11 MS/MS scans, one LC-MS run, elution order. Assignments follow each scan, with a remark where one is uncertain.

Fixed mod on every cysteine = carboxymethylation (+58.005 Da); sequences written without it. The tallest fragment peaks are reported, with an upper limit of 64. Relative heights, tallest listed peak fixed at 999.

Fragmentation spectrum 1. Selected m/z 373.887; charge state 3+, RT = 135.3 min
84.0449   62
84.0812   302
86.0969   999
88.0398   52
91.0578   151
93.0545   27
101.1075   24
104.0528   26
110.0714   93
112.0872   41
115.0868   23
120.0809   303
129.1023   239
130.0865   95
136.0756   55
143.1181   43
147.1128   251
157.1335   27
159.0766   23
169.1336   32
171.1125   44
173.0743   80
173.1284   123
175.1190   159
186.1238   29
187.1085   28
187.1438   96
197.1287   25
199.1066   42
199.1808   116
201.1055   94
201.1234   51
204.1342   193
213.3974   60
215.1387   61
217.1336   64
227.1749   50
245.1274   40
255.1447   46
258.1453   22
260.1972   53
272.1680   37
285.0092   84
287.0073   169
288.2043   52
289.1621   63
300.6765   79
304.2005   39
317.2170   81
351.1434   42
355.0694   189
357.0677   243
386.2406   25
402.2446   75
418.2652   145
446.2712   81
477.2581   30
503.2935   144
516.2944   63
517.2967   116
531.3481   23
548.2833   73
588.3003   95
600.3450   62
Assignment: KSGLSDITLGK via the M+1 peak
Confidence in the match: 0.99
Not ruled out: none
Explained intensity: 43%
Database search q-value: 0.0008
Peak annotations:
84.0449   62 "unknown"
84.0812   302 "Imm-K-NH3"
86.0969   999 "Imm-L/I"
88.0398   52 "Imm-D"
91.0578   151 "unknown"
93.0545   27 "unknown"
101.1075   24 "a1"
104.0528   26 "unknown"
110.0714   93 "unknown"
112.0872   41 "unknown"
115.0868   23 "unknown"
120.0809   303 "unknown"
129.1023   239 "y1-H2O"
130.0865   95 "y1-NH3"
136.0756   55 "unknown"
143.1181   43 "unknown"
147.1128   251 "y1"
157.1335   27 "unknown"
159.0766   23 "unknown"
169.1336   32 "unknown"
171.1125   44 "unknown"
173.0743   80 "unknown"
173.1284   123 "unknown"
175.1190   159 "unknown"
186.1238   29 "y2-H2O"
187.1085   28 "y2-NH3"
187.1438   96 "unknown"
197.1287   25 "unknown"
199.1066   42 "b2-NH3"
199.1808   116 "unknown"
201.1055   94 "unknown"
201.1234   51 "y4-NH3++"
204.1342   193 "y2"
213.3974   60 "unknown"
215.1387   61 "unknown"
217.1336   64 "unknown"
227.1749   50 "unknown"
245.1274   40 "unknown"
255.1447   46 "b3-H2O"
258.1453   22 "SGL internal"
260.1972   53 "unknown"
272.1680   37 "unknown"
285.0092   84 "unknown"
287.0073   169 "unknown"
288.2043   52 "unknown"
289.1621   63 "unknown"
300.6765   79 "unknown"
304.2005   39 "unknown"
317.2170   81 "y3"
351.1434   42 "unknown"
355.0694   189 "unknown"
357.0677   243 "unknown"
386.2406   25 "b4"
402.2446   75 "unknown"
418.2652   145 "y4"
446.2712   81 "unknown"
477.2581   30 "unknown"
503.2935   144 "unknown"
516.2944   63 "unknown"
517.2967   116 "unknown"
531.3481   23 "y5"
548.2833   73 "unknown"
588.3003   95 "b6"
600.3450   62 "unknown"

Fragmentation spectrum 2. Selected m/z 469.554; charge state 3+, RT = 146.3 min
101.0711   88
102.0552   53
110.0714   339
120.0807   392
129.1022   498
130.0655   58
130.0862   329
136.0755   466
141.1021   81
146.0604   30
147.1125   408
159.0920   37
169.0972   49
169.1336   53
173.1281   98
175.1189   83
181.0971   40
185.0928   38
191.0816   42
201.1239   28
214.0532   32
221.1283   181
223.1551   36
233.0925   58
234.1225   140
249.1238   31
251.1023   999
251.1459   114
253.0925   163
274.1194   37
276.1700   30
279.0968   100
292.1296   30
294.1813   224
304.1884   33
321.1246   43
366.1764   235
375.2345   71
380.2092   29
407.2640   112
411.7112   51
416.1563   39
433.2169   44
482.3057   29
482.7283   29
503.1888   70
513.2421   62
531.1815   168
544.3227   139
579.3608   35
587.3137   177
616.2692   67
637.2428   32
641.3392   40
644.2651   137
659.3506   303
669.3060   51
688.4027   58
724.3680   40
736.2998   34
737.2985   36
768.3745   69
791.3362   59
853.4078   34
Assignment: NFYQEHPDLSR via the M+1 peak
Confidence in the match: 0.35
Not ruled out: none
Peak annotations:
101.0711   88 "Imm-Q"
102.0552   53 "Imm-E"
110.0714   339 "Imm-H"
120.0807   392 "Imm-F"
129.1022   498 "unknown"
130.0655   58 "unknown"
130.0862   329 "unknown"
136.0755   466 "Imm-Y"
141.1021   81 "unknown"
146.0604   30 "unknown"
147.1125   408 "unknown"
159.0920   37 "unknown"
169.0972   49 "unknown"
169.1336   53 "unknown"
173.1281   98 "unknown"
175.1189   83 "y1"
181.0971   40 "unknown"
185.0928   38 "unknown"
191.0816   42 "unknown"
201.1239   28 "unknown"
214.0532   32 "unknown"
221.1283   181 "unknown"
223.1551   36 "unknown"
233.0925   58 "unknown"
234.1225   140 "a2"
249.1238   31 "unknown"
251.1023   999 "unknown"
251.1459   114 "unknown"
253.0925   163 "unknown"
274.1194   37 "unknown"
276.1700   30 "unknown"
279.0968   100 "unknown"
292.1296   30 "unknown"
294.1813   224 "unknown"
304.1884   33 "unknown"
321.1246   43 "unknown"
366.1764   235 "unknown"
375.2345   71 "y3"
380.2092   29 "unknown"
407.2640   112 "unknown"
411.7112   51 "unknown"
416.1563   39 "unknown"
433.2169   44 "unknown"
482.3057   29 "unknown"
482.7283   29 "y8-NH3++"
503.1888   70 "unknown"
513.2421   62 "unknown"
531.1815   168 "unknown"
544.3227   139 "unknown"
579.3608   35 "unknown"
587.3137   177 "y5"
616.2692   67 "b10++"
637.2428   32 "unknown"
641.3392   40 "unknown"
644.2651   137 "unknown"
659.3506   303 "unknown"
669.3060   51 "unknown"
688.4027   58 "unknown"
724.3680   40 "y6"
736.2998   34 "unknown"
737.2985   36 "unknown"
768.3745   69 "unknown"
791.3362   59 "unknown"
853.4078   34 "y7"

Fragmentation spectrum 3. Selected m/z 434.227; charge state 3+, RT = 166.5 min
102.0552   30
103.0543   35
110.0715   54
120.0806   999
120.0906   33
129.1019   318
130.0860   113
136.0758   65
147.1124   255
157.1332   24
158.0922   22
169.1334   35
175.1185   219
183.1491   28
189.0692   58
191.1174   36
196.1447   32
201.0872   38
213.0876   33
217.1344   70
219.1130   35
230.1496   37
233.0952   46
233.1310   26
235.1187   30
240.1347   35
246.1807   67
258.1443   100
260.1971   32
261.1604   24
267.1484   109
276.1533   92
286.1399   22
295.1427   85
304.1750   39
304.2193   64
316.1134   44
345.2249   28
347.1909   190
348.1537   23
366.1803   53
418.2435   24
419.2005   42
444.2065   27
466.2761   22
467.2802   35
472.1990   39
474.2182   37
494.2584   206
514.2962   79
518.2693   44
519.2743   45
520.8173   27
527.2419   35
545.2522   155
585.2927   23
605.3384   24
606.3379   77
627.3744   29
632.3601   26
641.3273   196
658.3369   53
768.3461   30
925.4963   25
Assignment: TKEDAIFFAEK via the M+2 peak
Confidence in the match: 0.99
Not ruled out: none
Explained intensity: 66%
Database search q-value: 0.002
Peak annotations:
102.0552   30 "Imm-E"
103.0543   35 "unknown"
110.0715   54 "unknown"
120.0806   999 "Imm-F"
120.0906   33 "unknown"
129.1019   318 "y1-H2O"
130.0860   113 "y1-NH3"
136.0758   65 "unknown"
147.1124   255 "y1"
157.1332   24 "unknown"
158.0922   22 "unknown"
169.1334   35 "unknown"
175.1185   219 "unknown"
183.1491   28 "unknown"
189.0692   58 "unknown"
191.1174   36 "FA-CO internal"
196.1447   32 "unknown"
201.0872   38 "AE internal"
213.0876   33 "unknown"
217.1344   70 "unknown"
219.1130   35 "FA internal"
230.1496   37 "b2"
233.0952   46 "unknown"
233.1310   26 "unknown"
235.1187   30 "unknown"
240.1347   35 "unknown"
246.1807   67 "unknown"
258.1443   100 "y2-H2O"
260.1971   32 "unknown"
261.1604   24 "IF internal"
267.1484   109 "FF-CO internal"
276.1533   92 "y2"
286.1399   22 "unknown"
295.1427   85 "FF internal"
304.1750   39 "unknown"
304.2193   64 "unknown"
316.1134   44 "EDA internal"
345.2249   28 "unknown"
347.1909   190 "y3"
348.1537   23 "FAE internal"
366.1803   53 "FFA internal"
418.2435   24 "unknown"
419.2005   42 "unknown"
444.2065   27 "KEDA internal"
466.2761   22 "unknown"
467.2802   35 "unknown"
472.1990   39 "unknown"
474.2182   37 "b4"
494.2584   206 "y4"
514.2962   79 "unknown"
518.2693   44 "unknown"
519.2743   45 "unknown"
520.8173   27 "unknown"
527.2419   35 "b5-H2O"
545.2522   155 "b5"
585.2927   23 "unknown"
605.3384   24 "unknown"
606.3379   77 "unknown"
627.3744   29 "unknown"
632.3601   26 "unknown"
641.3273   196 "y5"
658.3369   53 "b6"
768.3461   30 "unknown"
925.4963   25 "unknown"

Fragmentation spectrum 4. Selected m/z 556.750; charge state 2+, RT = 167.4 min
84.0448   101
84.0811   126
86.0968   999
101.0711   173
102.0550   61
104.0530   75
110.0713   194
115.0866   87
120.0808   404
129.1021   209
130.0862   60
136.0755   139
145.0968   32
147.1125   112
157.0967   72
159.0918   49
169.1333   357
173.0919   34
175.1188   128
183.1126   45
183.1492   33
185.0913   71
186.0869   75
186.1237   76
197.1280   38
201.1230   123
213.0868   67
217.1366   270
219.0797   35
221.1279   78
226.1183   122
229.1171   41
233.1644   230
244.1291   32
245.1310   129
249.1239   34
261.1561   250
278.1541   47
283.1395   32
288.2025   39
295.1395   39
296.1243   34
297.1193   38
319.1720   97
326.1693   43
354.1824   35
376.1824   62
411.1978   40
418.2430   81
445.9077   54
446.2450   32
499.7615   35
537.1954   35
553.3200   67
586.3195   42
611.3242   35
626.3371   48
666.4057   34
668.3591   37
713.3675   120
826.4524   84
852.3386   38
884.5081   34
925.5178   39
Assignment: LFDSICNN(+0.98)K
Confidence in the match: 0.30
Not ruled out: LFDSICN(+0.98)NK (0.25)
Peak annotations (best match):
84.0448   101 "unknown"
84.0811   126 "Imm-K-NH3"
86.0968   999 "Imm-L/I"
101.0711   173 "unknown"
102.0550   61 "unknown"
104.0530   75 "unknown"
110.0713   194 "unknown"
115.0866   87 "unknown"
120.0808   404 "Imm-F"
129.1021   209 "y1-H2O"
130.0862   60 "y1-NH3"
136.0755   139 "unknown"
145.0968   32 "unknown"
147.1125   112 "y1"
157.0967   72 "unknown"
159.0918   49 "unknown"
169.1333   357 "unknown"
173.0919   34 "unknown"
175.1188   128 "unknown"
183.1126   45 "unknown"
183.1492   33 "unknown"
185.0913   71 "unknown"
186.0869   75 "unknown"
186.1237   76 "unknown"
197.1280   38 "unknown"
201.1230   123 "unknown"
213.0868   67 "unknown"
217.1366   270 "unknown"
219.0797   35 "unknown"
221.1279   78 "unknown"
226.1183   122 "unknown"
229.1171   41 "unknown"
233.1644   230 "a2"
244.1291   32 "y2-H2O"
245.1310   129 "unknown"
249.1239   34 "unknown"
261.1561   250 "b2"
278.1541   47 "unknown"
283.1395   32 "unknown"
288.2025   39 "unknown"
295.1395   39 "unknown"
296.1243   34 "unknown"
297.1193   38 "unknown"
319.1720   97 "unknown"
326.1693   43 "unknown"
354.1824   35 "unknown"
376.1824   62 "b3"
411.1978   40 "unknown"
418.2430   81 "unknown"
445.9077   54 "unknown"
446.2450   32 "unknown"
499.7615   35 "unknown"
537.1954   35 "y4"
553.3200   67 "unknown"
586.3195   42 "unknown"
611.3242   35 "unknown"
626.3371   48 "unknown"
666.4057   34 "unknown"
668.3591   37 "unknown"
713.3675   120 "unknown"
826.4524   84 "unknown"
852.3386   38 "y7"
884.5081   34 "unknown"
925.5178   39 "unknown"

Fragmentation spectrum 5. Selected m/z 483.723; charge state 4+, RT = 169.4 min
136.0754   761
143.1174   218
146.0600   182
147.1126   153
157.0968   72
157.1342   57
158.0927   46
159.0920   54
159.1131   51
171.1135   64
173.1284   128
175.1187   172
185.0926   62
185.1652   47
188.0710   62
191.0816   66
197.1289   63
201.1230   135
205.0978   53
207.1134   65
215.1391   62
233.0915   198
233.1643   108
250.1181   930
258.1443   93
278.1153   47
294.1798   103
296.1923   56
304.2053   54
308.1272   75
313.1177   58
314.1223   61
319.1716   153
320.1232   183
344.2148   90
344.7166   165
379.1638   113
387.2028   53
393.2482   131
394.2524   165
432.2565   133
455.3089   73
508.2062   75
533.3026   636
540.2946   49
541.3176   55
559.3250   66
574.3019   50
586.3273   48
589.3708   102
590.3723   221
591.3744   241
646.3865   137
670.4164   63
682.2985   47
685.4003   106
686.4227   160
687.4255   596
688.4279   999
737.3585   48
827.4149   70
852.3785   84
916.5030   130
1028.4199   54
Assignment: VN(+0.98)GLPSPTHSAHCSFYR
Confidence in the match: 0.25
Not ruled out: none
Peak annotations:
136.0754   761 "Imm-Y"
143.1174   218 "unknown"
146.0600   182 "unknown"
147.1126   153 "unknown"
157.0968   72 "unknown"
157.1342   57 "unknown"
158.0927   46 "y1-NH3"
159.0920   54 "unknown"
159.1131   51 "unknown"
171.1135   64 "unknown"
173.1284   128 "unknown"
175.1187   172 "y1"
185.0926   62 "unknown"
185.1652   47 "unknown"
188.0710   62 "unknown"
191.0816   66 "unknown"
197.1289   63 "unknown"
201.1230   135 "unknown"
205.0978   53 "unknown"
207.1134   65 "unknown"
215.1391   62 "unknown"
233.0915   198 "unknown"
233.1643   108 "unknown"
250.1181   930 "unknown"
258.1443   93 "unknown"
278.1153   47 "unknown"
294.1798   103 "unknown"
296.1923   56 "unknown"
304.2053   54 "unknown"
308.1272   75 "unknown"
313.1177   58 "unknown"
314.1223   61 "unknown"
319.1716   153 "unknown"
320.1232   183 "unknown"
344.2148   90 "unknown"
344.7166   165 "unknown"
379.1638   113 "unknown"
387.2028   53 "unknown"
393.2482   131 "unknown"
394.2524   165 "unknown"
432.2565   133 "unknown"
455.3089   73 "unknown"
508.2062   75 "unknown"
533.3026   636 "unknown"
540.2946   49 "unknown"
541.3176   55 "unknown"
559.3250   66 "unknown"
574.3019   50 "unknown"
586.3273   48 "unknown"
589.3708   102 "unknown"
590.3723   221 "unknown"
591.3744   241 "unknown"
646.3865   137 "unknown"
670.4164   63 "unknown"
682.2985   47 "y11++"
685.4003   106 "unknown"
686.4227   160 "unknown"
687.4255   596 "unknown"
688.4279   999 "unknown"
737.3585   48 "unknown"
827.4149   70 "unknown"
852.3785   84 "unknown"
916.5030   130 "unknown"
1028.4199   54 "y8"

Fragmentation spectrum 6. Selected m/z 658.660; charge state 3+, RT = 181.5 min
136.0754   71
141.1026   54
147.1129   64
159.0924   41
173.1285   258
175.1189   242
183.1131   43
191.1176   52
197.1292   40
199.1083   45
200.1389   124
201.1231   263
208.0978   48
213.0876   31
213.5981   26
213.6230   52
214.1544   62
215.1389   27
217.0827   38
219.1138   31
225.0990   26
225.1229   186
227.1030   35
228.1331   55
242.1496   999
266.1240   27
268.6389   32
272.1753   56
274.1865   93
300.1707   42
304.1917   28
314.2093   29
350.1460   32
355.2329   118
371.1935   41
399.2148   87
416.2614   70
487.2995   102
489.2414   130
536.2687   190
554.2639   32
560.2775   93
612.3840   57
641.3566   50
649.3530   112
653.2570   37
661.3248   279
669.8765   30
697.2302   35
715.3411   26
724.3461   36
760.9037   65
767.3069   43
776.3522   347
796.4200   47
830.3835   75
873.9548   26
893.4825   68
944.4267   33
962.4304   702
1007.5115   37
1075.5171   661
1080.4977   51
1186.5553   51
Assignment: SLLPDHTSDNPFLHSHR via the M+1 peak
Confidence in the match: 0.99
Not ruled out: none
Explained intensity: 24%
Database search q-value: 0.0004
Peak annotations:
136.0754   71 "unknown"
141.1026   54 "unknown"
147.1129   64 "unknown"
159.0924   41 "unknown"
173.1285   258 "a2"
175.1189   242 "y1"
183.1131   43 "b2-H2O"
191.1176   52 "unknown"
197.1292   40 "unknown"
199.1083   45 "unknown"
200.1389   124 "unknown"
201.1231   263 "b2"
208.0978   48 "unknown"
213.0876   31 "unknown"
213.5981   26 "unknown"
213.6230   52 "unknown"
214.1544   62 "unknown"
215.1389   27 "unknown"
217.0827   38 "unknown"
219.1138   31 "unknown"
225.0990   26 "unknown"
225.1229   186 "unknown"
227.1030   35 "unknown"
228.1331   55 "unknown"
242.1496   999 "unknown"
266.1240   27 "unknown"
268.6389   32 "y4++"
272.1753   56 "unknown"
274.1865   93 "unknown"
300.1707   42 "unknown"
304.1917   28 "unknown"
314.2093   29 "b3"
350.1460   32 "PDH internal"
355.2329   118 "unknown"
371.1935   41 "unknown"
399.2148   87 "y3"
416.2614   70 "unknown"
487.2995   102 "unknown"
489.2414   130 "unknown"
536.2687   190 "y4"
554.2639   32 "unknown"
560.2775   93 "unknown"
612.3840   57 "unknown"
641.3566   50 "unknown"
649.3530   112 "y5"
653.2570   37 "PDHTSD internal"
661.3248   279 "unknown"
669.8765   30 "unknown"
697.2302   35 "unknown"
715.3411   26 "y12-H2O++"
724.3461   36 "y12++"
760.9037   65 "unknown"
767.3069   43 "unknown"
776.3522   347 "unknown"
796.4200   47 "y6"
830.3835   75 "y14++"
873.9548   26 "unknown"
893.4825   68 "y7"
944.4267   33 "unknown"
962.4304   702 "unknown"
1007.5115   37 "y8"
1075.5171   661 "unknown"
1080.4977   51 "b10"
1186.5553   51 "unknown"

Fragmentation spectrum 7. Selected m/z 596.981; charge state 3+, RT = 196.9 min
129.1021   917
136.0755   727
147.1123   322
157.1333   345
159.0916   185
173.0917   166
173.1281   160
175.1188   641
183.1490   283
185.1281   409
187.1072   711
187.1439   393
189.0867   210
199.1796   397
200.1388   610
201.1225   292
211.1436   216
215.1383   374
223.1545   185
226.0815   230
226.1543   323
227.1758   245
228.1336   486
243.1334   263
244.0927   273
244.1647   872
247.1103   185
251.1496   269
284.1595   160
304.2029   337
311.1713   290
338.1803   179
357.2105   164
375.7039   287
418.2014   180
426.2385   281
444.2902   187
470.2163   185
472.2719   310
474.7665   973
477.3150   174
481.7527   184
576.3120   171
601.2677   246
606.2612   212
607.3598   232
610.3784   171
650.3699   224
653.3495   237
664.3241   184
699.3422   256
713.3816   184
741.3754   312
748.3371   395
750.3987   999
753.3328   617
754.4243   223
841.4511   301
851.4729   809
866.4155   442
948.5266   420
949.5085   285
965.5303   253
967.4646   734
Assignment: DRGGASGFLTLHNAFPK via the M+1 peak
Confidence in the match: 0.90
Not ruled out: none
Explained intensity: 16%
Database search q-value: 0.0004
Peak annotations:
129.1021   917 "y1-H2O"
136.0755   727 "unknown"
147.1123   322 "y1"
157.1333   345 "unknown"
159.0916   185 "unknown"
173.0917   166 "unknown"
173.1281   160 "unknown"
175.1188   641 "unknown"
183.1490   283 "unknown"
185.1281   409 "unknown"
187.1072   711 "unknown"
187.1439   393 "unknown"
189.0867   210 "unknown"
199.1796   397 "unknown"
200.1388   610 "unknown"
201.1225   292 "unknown"
211.1436   216 "unknown"
215.1383   374 "unknown"
223.1545   185 "unknown"
226.0815   230 "unknown"
226.1543   323 "y2-H2O"
227.1758   245 "unknown"
228.1336   486 "unknown"
243.1334   263 "unknown"
244.0927   273 "unknown"
244.1647   872 "y2"
247.1103   185 "unknown"
251.1496   269 "unknown"
284.1595   160 "unknown"
304.2029   337 "unknown"
311.1713   290 "unknown"
338.1803   179 "unknown"
357.2105   164 "unknown"
375.7039   287 "unknown"
418.2014   180 "unknown"
426.2385   281 "unknown"
444.2902   187 "unknown"
470.2163   185 "unknown"
472.2719   310 "unknown"
474.7665   973 "unknown"
477.3150   174 "unknown"
481.7527   184 "unknown"
576.3120   171 "y5"
601.2677   246 "b7"
606.2612   212 "unknown"
607.3598   232 "unknown"
610.3784   171 "unknown"
650.3699   224 "unknown"
653.3495   237 "unknown"
664.3241   184 "unknown"
699.3422   256 "b14++"
713.3816   184 "unknown"
741.3754   312 "unknown"
748.3371   395 "b8"
750.3987   999 "unknown"
753.3328   617 "unknown"
754.4243   223 "unknown"
841.4511   301 "unknown"
851.4729   809 "unknown"
866.4155   442 "unknown"
948.5266   420 "unknown"
949.5085   285 "unknown"
965.5303   253 "unknown"
967.4646   734 "unknown"

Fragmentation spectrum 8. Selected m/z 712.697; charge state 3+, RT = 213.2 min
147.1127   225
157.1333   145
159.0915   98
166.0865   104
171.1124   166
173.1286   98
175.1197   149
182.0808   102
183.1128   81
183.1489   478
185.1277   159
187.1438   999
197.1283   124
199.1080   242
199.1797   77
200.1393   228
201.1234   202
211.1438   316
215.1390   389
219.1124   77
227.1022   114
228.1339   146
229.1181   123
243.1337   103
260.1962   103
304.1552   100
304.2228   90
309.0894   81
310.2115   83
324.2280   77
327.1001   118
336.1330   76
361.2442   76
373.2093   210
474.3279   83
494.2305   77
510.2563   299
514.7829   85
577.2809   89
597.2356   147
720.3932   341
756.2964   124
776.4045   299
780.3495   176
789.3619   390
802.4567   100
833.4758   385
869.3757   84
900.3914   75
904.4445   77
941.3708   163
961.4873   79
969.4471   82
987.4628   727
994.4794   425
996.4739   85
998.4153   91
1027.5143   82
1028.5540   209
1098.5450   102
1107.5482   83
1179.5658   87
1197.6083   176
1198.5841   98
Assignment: no reliable match

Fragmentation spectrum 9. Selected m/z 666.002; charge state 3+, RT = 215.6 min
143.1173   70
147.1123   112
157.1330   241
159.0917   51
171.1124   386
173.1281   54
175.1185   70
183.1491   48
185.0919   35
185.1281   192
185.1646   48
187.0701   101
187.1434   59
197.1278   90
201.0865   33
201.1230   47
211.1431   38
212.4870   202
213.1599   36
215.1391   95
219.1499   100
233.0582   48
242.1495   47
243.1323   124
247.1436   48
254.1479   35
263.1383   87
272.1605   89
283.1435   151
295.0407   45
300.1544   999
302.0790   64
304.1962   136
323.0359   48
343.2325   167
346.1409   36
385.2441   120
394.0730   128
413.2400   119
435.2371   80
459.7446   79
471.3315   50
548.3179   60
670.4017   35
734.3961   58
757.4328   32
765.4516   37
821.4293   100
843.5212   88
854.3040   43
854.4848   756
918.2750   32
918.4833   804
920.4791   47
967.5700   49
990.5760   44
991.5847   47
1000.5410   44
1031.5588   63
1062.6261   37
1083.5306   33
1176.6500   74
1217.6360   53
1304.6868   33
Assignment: LACCALQDAFSATLKPVK via the M+1 peak
Confidence in the match: 0.75
Not ruled out: none
Peak annotations:
143.1173   70 "unknown"
147.1123   112 "y1"
157.1330   241 "a2"
159.0917   51 "unknown"
171.1124   386 "unknown"
173.1281   54 "unknown"
175.1185   70 "unknown"
183.1491   48 "unknown"
185.0919   35 "unknown"
185.1281   192 "b2"
185.1646   48 "unknown"
187.0701   101 "unknown"
187.1434   59 "unknown"
197.1278   90 "unknown"
201.0865   33 "unknown"
201.1230   47 "unknown"
211.1431   38 "unknown"
212.4870   202 "unknown"
213.1599   36 "unknown"
215.1391   95 "unknown"
219.1499   100 "unknown"
233.0582   48 "unknown"
242.1495   47 "unknown"
243.1323   124 "unknown"
247.1436   48 "unknown"
254.1479   35 "unknown"
263.1383   87 "unknown"
272.1605   89 "unknown"
283.1435   151 "unknown"
295.0407   45 "unknown"
300.1544   999 "unknown"
302.0790   64 "unknown"
304.1962   136 "unknown"
323.0359   48 "unknown"
343.2325   167 "y3"
346.1409   36 "b3"
385.2441   120 "unknown"
394.0730   128 "unknown"
413.2400   119 "unknown"
435.2371   80 "unknown"
459.7446   79 "unknown"
471.3315   50 "y4"
548.3179   60 "unknown"
670.4017   35 "unknown"
734.3961   58 "unknown"
757.4328   32 "unknown"
765.4516   37 "unknown"
821.4293   100 "unknown"
843.5212   88 "y8"
854.3040   43 "unknown"
854.4848   756 "unknown"
918.2750   32 "unknown"
918.4833   804 "unknown"
920.4791   47 "unknown"
967.5700   49 "unknown"
990.5760   44 "unknown"
991.5847   47 "unknown"
1000.5410   44 "unknown"
1031.5588   63 "unknown"
1062.6261   37 "unknown"
1083.5306   33 "unknown"
1176.6500   74 "y11"
1217.6360   53 "unknown"
1304.6868   33 "unknown"

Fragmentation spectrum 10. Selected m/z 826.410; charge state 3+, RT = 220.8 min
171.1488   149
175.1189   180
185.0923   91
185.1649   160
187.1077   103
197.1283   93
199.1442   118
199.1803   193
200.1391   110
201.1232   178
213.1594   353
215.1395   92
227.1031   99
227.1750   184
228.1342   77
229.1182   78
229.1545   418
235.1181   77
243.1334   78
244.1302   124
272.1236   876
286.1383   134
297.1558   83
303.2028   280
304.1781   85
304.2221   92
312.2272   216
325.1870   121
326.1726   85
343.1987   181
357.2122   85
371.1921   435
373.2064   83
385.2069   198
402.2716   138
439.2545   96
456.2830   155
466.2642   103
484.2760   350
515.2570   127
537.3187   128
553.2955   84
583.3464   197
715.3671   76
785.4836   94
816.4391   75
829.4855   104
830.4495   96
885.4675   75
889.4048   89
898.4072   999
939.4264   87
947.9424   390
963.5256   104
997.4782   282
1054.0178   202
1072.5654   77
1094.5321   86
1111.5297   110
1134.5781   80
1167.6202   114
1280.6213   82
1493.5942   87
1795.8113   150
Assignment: GDVVLVVPSDSEADQDAGWLVGVK plus a sodium ion in place of a proton (+21.982 Da), site not determined
Confidence in the match: 0.40
Not ruled out: none
Peak annotations:
171.1488   149 "VV-CO internal"
175.1189   180 "unknown"
185.0923   91 "PS internal"
185.1649   160 "VL-CO internal"
187.1077   103 "unknown"
197.1283   93 "VP internal"
199.1442   118 "VV internal"
199.1803   193 "unknown"
200.1391   110 "unknown"
201.1232   178 "unknown"
213.1594   353 "VL internal"
215.1395   92 "unknown"
227.1031   99 "unknown"
227.1750   184 "unknown"
228.1342   77 "unknown"
229.1182   78 "unknown"
229.1545   418 "y2-NH3"
235.1181   77 "unknown"
243.1334   78 "unknown"
244.1302   124 "a3"
272.1236   876 "b3"
286.1383   134 "unknown"
297.1558   83 "unknown"
303.2028   280 "y3"
304.1781   85 "unknown"
304.2221   92 "unknown"
312.2272   216 "VVL internal"
325.1870   121 "unknown"
326.1726   85 "unknown"
343.1987   181 "a4"
357.2122   85 "unknown"
371.1921   435 "b4"
373.2064   83 "unknown"
385.2069   198 "unknown"
402.2716   138 "y4"
439.2545   96 "unknown"
456.2830   155 "a5"
466.2642   103 "b5-H2O"
484.2760   350 "b5"
515.2570   127 "unknown"
537.3187   128 "unknown"
553.2955   84 "unknown"
583.3464   197 "b6"
715.3671   76 "unknown"
785.4836   94 "unknown"
816.4391   75 "unknown"
829.4855   104 "y8"
830.4495   96 "unknown"
885.4675   75 "unknown"
889.4048   89 "y17-H2O++"
898.4072   999 "y17++"
939.4264   87 "y18-NH3++"
947.9424   390 "y18++"
963.5256   104 "unknown"
997.4782   282 "y19++"
1054.0178   202 "y20++"
1072.5654   77 "unknown"
1094.5321   86 "unknown"
1111.5297   110 "unknown"
1134.5781   80 "unknown"
1167.6202   114 "unknown"
1280.6213   82 "y12"
1493.5942   87 "unknown"
1795.8113   150 "y17"

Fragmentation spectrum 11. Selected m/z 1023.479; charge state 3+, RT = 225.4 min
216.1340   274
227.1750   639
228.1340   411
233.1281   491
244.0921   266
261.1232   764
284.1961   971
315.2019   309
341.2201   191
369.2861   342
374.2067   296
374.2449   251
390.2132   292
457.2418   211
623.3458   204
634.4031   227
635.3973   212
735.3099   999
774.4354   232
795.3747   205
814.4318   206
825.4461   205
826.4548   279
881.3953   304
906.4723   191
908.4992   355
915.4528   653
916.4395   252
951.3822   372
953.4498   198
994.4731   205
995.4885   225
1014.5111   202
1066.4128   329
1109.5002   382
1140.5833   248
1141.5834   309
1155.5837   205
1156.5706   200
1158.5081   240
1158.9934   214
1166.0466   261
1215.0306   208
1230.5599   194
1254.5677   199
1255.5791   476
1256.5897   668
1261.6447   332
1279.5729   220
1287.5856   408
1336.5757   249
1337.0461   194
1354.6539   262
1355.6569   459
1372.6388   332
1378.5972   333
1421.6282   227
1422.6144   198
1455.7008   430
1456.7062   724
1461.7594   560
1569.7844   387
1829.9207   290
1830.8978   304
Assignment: LLGLNELDDLLGKES(+79.97)PSKDSEPSCWGK
Confidence in the match: 0.85
Not ruled out: none
Explained intensity: 32%
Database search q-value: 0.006
Peak annotations:
216.1340   274 "unknown"
227.1750   639 "b2"
228.1340   411 "unknown"
233.1281   491 "unknown"
244.0921   266 "unknown"
261.1232   764 "unknown"
284.1961   971 "b3"
315.2019   309 "unknown"
341.2201   191 "unknown"
369.2861   342 "unknown"
374.2067   296 "unknown"
374.2449   251 "unknown"
390.2132   292 "y3"
457.2418   211 "unknown"
623.3458   204 "b6-NH3"
634.4031   227 "unknown"
635.3973   212 "unknown"
735.3099   999 "y6"
774.4354   232 "unknown"
795.3747   205 "unknown"
814.4318   206 "unknown"
825.4461   205 "unknown"
826.4548   279 "unknown"
881.3953   304 "y16-H3PO4++"
906.4723   191 "unknown"
908.4992   355 "unknown"
915.4528   653 "unknown"
916.4395   252 "unknown"
951.3822   372 "y8"
953.4498   198 "unknown"
994.4731   205 "y18-H3PO4++"
995.4885   225 "unknown"
1014.5111   202 "unknown"
1066.4128   329 "y9"
1109.5002   382 "y20-H3PO4++"
1140.5833   248 "unknown"
1141.5834   309 "unknown"
1155.5837   205 "unknown"
1156.5706   200 "unknown"
1158.5081   240 "unknown"
1158.9934   214 "unknown"
1166.0466   261 "y21-H3PO4++"
1215.0306   208 "y21++"
1230.5599   194 "y22-H3PO4++"
1254.5677   199 "unknown"
1255.5791   476 "unknown"
1256.5897   668 "unknown"
1261.6447   332 "unknown"
1279.5729   220 "unknown"
1287.5856   408 "y23-H3PO4++"
1336.5757   249 "y23++"
1337.0461   194 "unknown"
1354.6539   262 "unknown"
1355.6569   459 "unknown"
1372.6388   332 "y25-H3PO4++"
1378.5972   333 "y12"
1421.6282   227 "y25++"
1422.6144   198 "unknown"
1455.7008   430 "unknown"
1456.7062   724 "unknown"
1461.7594   560 "unknown"
1569.7844   387 "unknown"
1829.9207   290 "unknown"
1830.8978   304 "unknown"

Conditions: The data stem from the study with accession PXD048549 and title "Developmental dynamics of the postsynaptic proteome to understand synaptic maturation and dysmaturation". The study's record names Callithrix jacchus and Mus musculus. Sample details: health: normal; time: adult; extract: postsynaptic density fraction. The peptides come from proteins digested with trypsin. Instrument: Q Exactive HF-X; fragmentation: HCD.